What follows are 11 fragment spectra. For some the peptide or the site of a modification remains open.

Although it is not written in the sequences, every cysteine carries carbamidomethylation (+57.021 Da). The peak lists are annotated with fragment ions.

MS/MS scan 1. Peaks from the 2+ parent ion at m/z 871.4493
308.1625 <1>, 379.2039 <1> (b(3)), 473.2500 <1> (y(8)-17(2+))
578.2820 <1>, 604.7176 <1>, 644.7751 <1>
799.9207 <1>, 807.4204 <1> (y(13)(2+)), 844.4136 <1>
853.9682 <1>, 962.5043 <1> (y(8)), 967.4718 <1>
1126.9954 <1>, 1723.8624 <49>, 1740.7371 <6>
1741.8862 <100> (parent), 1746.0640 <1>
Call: QHINTWVSKQTEGK(hib)
How sure: 20%
Next best: QHINTWVSK(hib)QTEGK (prob. 20%); something unlisted (prob. 60%)
These differ only in where the modification sits.

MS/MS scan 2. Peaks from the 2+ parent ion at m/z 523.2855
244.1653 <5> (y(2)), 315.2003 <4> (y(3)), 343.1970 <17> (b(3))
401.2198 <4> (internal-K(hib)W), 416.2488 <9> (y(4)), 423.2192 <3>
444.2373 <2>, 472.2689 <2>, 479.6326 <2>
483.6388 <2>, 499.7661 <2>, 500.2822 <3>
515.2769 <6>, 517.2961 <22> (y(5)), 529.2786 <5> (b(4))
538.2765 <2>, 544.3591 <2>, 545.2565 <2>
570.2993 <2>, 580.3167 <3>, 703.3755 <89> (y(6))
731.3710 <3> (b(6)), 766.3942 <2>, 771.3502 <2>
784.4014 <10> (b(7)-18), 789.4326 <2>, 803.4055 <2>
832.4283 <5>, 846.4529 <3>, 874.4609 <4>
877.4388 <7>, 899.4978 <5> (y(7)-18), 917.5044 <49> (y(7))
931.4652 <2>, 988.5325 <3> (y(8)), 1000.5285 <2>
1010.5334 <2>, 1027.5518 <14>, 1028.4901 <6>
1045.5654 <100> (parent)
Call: GAK(hib)WTTAPK
How sure: 90%
Calculated mass: 1044.5604 Da
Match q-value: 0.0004

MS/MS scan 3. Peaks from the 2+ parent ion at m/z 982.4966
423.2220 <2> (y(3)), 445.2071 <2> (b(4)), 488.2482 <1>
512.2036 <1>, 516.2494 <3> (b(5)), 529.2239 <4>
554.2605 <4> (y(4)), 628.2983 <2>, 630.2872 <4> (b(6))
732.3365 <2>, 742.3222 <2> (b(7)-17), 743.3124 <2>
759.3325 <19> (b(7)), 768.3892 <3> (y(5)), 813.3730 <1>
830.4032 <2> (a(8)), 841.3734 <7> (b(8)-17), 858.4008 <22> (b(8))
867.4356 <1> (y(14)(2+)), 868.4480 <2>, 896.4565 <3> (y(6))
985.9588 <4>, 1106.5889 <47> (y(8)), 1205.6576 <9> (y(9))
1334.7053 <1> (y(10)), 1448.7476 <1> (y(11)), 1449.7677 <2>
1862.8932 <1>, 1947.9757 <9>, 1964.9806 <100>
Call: VMVDANEVPIQK(hib)MFEK
How sure: 90%
Calculated mass: 1962.9795 Da
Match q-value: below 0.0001

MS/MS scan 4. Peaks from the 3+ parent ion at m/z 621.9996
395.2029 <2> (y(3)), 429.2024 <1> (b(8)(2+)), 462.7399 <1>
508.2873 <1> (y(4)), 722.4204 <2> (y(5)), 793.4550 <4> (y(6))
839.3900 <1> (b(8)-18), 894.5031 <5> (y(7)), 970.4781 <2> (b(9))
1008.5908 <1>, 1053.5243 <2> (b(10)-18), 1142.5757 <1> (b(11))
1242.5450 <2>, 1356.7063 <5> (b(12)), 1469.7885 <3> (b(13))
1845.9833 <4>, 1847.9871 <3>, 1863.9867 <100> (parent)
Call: SSHHHGLTITAK(hib)LYGR
How sure: 40%
Next best: something unlisted (prob. 60%)

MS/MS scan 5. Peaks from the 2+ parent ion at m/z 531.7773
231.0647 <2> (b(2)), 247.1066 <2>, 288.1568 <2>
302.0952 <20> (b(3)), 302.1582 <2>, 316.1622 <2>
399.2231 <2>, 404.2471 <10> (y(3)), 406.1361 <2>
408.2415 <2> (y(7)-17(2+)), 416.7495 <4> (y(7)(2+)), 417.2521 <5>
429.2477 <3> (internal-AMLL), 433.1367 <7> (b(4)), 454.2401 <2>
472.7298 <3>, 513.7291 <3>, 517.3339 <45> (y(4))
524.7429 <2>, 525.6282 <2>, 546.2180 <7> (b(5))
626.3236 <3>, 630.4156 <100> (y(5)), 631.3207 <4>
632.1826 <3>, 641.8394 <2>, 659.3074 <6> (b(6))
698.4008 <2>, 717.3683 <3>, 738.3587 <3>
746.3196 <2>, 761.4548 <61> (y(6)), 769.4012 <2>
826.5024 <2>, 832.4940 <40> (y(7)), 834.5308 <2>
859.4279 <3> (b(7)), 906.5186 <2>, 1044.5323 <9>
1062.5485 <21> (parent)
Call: DDAMLLK(lac)GK
How sure: 65%
Next best: DDAMLLKGK(lac) (prob. 25%)
These differ only in where the modification sits.

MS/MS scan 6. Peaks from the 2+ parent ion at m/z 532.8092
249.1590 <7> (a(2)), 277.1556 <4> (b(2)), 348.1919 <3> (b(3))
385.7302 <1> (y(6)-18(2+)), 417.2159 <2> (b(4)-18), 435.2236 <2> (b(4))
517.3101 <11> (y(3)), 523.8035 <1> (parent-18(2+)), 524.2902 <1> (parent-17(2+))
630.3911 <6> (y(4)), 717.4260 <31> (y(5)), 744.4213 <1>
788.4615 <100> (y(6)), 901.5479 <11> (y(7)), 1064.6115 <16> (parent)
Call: YIASLK(hib)QR
How sure: 90%
Calculated mass: 1063.6026 Da
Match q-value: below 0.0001

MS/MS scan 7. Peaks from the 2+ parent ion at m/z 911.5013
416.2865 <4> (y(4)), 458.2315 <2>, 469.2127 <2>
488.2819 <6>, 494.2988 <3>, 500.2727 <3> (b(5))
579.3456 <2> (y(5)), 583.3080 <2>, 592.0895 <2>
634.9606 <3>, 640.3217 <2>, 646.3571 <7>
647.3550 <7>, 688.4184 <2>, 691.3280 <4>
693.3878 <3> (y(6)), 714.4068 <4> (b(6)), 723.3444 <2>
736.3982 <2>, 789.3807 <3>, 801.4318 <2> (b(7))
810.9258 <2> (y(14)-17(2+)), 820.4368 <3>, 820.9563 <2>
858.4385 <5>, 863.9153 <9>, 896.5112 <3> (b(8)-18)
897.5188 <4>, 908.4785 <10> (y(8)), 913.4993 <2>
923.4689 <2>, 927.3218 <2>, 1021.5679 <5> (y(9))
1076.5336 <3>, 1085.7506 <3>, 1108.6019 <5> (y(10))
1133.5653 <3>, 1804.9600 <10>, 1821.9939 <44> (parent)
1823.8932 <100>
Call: LADVTK(hib)SLSQNYGVLK
How sure: 40%
Next best: something unlisted (prob. 60%)

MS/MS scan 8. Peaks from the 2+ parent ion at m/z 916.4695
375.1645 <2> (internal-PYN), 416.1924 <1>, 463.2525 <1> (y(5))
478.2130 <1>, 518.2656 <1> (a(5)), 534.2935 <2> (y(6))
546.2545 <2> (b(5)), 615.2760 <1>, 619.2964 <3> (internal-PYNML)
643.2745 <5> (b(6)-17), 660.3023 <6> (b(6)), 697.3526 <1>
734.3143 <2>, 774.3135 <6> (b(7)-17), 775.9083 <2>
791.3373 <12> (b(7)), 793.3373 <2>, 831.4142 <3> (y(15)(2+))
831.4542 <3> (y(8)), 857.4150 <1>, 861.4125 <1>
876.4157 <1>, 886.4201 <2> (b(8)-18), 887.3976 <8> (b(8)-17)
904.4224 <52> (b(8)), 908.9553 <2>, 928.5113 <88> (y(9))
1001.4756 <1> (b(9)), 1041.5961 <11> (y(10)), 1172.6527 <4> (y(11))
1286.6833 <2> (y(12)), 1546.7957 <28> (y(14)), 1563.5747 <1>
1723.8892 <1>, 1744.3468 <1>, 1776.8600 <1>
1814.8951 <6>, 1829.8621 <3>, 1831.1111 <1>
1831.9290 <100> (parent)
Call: GLDPYNMLPPK(lac)AASGTK
How sure: 90%
Calculated mass: 1830.9186 Da
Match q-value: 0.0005

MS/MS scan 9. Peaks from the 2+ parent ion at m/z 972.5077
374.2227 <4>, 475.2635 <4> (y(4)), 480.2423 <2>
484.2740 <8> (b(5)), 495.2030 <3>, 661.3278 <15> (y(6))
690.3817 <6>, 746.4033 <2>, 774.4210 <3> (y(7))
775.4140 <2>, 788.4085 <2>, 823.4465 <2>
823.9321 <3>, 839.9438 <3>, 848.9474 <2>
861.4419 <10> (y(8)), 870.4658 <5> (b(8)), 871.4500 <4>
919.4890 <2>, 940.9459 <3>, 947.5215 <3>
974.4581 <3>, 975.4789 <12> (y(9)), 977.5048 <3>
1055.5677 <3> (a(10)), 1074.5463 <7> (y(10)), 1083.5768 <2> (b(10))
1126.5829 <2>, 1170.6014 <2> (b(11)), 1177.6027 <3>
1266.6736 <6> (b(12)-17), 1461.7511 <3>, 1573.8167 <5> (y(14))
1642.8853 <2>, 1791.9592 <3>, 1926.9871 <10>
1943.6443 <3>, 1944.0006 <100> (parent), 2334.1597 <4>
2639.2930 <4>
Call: DLAALGDK(hib)VNSLGETAQR
How sure: 40%
Next best: something unlisted (prob. 60%)

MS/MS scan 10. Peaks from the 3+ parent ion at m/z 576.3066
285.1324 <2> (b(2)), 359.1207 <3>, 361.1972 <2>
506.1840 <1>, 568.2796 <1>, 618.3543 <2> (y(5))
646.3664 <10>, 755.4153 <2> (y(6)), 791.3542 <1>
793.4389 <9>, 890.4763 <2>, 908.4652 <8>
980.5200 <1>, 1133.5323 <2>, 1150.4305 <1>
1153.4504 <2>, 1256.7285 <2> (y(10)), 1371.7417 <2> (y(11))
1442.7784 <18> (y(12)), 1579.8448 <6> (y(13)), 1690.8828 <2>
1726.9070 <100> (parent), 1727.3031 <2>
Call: FHADFLLQHVK(lac)GSR
How sure: 35%
Next best: something unlisted (prob. 65%)

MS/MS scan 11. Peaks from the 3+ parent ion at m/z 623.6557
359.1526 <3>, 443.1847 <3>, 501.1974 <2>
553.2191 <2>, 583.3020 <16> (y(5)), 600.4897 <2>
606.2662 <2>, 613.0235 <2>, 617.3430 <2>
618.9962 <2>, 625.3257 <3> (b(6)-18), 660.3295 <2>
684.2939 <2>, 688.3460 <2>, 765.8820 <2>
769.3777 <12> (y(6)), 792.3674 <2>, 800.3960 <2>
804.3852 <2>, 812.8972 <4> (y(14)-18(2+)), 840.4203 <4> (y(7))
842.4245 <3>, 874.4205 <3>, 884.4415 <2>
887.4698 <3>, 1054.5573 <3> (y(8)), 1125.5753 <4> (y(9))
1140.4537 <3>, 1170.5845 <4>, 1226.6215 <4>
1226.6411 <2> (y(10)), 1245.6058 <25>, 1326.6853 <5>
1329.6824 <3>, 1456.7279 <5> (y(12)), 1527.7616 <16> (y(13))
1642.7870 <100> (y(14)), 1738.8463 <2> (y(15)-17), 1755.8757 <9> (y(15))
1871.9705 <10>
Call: LIDAETTAK(hib)AWPHMAK
How sure: 90%
Calculated mass: 1867.9502 Da
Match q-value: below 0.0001

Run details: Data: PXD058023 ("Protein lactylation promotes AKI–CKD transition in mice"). Derived from Mus musculus. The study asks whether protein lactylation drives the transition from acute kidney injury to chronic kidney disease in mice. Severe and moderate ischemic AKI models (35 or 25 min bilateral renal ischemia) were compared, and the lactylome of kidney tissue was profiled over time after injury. The protease here was trypsin. MS used: timsTOF Pro. The peak lists were processed by MaxQuant, which moves fragments of known charge to their 1+ m/z.